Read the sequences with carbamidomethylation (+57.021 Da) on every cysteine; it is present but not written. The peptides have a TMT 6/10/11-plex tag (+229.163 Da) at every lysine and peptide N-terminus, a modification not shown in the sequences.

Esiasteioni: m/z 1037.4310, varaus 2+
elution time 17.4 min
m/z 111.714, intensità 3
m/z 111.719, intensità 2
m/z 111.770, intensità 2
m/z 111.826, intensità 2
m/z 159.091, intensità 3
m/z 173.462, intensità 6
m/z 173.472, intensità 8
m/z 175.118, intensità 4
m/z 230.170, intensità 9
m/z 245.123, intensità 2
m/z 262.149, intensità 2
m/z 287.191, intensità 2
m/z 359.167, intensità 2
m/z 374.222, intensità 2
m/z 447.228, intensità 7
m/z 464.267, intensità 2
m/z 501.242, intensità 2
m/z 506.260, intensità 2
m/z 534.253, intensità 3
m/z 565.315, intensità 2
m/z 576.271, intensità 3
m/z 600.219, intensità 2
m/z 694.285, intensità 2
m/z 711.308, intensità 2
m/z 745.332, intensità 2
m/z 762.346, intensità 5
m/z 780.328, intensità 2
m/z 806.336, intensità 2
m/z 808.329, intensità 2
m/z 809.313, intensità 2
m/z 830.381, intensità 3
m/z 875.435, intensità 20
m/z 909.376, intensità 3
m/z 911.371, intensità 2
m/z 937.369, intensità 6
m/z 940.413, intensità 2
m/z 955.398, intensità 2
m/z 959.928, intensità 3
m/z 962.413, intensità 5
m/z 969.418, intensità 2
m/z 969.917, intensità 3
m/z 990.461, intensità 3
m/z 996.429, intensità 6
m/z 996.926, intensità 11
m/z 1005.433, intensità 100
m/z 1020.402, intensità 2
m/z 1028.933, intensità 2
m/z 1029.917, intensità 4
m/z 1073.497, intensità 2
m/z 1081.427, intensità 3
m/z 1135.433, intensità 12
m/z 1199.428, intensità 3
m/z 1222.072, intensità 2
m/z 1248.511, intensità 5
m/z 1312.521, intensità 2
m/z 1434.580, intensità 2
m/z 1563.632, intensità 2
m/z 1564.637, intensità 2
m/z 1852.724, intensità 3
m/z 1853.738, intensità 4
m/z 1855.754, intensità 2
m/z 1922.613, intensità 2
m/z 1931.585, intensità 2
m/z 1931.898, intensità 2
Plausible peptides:
- GSCCNEM[Oxidation]DIWEANSR - firm
Calculated monoisotopic mass: 2072.8553 Da
Share of listed intensity explained: 68%
Cleavages seen: 13 of 14
Precursor neutral mass: 2072.847 Da
Fragment annotation: 159.091: immonium W, 175.118: y1, 230.170: tag ion, 245.123: y2-NH3, 262.149: y2, 287.191: b1, 359.167: y3-NH3, 374.222: b2, 447.228: y4, 506.260: a3, 534.253: b3, 576.271: y5, 694.285: b4, 745.332: y6-NH3, 762.346: y6, 780.328: a5, 808.329: b5, 875.435: y7, 909.376: a6, 937.369: b6, 990.461: y8, 1005.433: precursor-CH4SO^2, 1020.402: b7-CH4SO, 1073.497: y9-CH4SO, 1135.433: b8-CH4SO, 1199.428: b8, 1248.511: b9-CH4SO, 1312.521: b9, 1563.632: b11-CH4SO, 1564.637: b11-CH4SO isotope

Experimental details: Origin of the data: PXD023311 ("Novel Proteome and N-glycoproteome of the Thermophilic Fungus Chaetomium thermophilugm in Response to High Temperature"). Species of origin: Thermochaetoides thermophila. Recorded for this sample: strain: CGMCC 3.17990; material: mycelium; medium: CCM medium; time: 3 days growth; temperature: 30, 50 and 55 °C mixed in one TMT set; fraction: 5. The peptides come from proteins digested with trypsin. Instrument = Q Exactive Plus; fragmentation = HCD.